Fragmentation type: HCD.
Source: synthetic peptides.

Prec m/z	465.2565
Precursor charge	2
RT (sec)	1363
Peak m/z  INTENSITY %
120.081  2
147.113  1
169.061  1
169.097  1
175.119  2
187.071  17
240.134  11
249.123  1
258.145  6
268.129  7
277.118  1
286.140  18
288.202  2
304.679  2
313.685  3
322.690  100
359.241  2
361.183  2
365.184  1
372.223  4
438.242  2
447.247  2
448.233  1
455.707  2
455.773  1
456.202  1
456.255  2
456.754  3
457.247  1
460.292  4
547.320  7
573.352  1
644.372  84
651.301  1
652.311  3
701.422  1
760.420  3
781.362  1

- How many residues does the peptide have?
  It has 9 residues.

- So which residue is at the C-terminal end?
  Arginine, written R.

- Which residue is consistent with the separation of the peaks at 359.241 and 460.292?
  They sit 101.051 apart, and that matches threonine (T) (residue mass 101.048).

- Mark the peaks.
  - 169.061: b2-H2O
- 175.119: y1
- 187.071: b2
- 258.145: a3
- 268.129: b3-H2O
- 286.140: b3
- 288.202: y2
- 313.685: y6-H2O 2+
- 322.690: y6 2+
- 359.241: y3
- 365.184: b4-H2O
- 372.223: y7 2+
- 456.255: precursor-H2O 2+
- 460.292: y4
- 547.320: y5
- 644.372: y6

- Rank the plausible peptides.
  EGVPSTAIR [high, 99%]

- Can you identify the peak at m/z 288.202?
  You are looking at y2 at m/z 288.202, which corresponds to the last 2 residues (IR), charge 1+.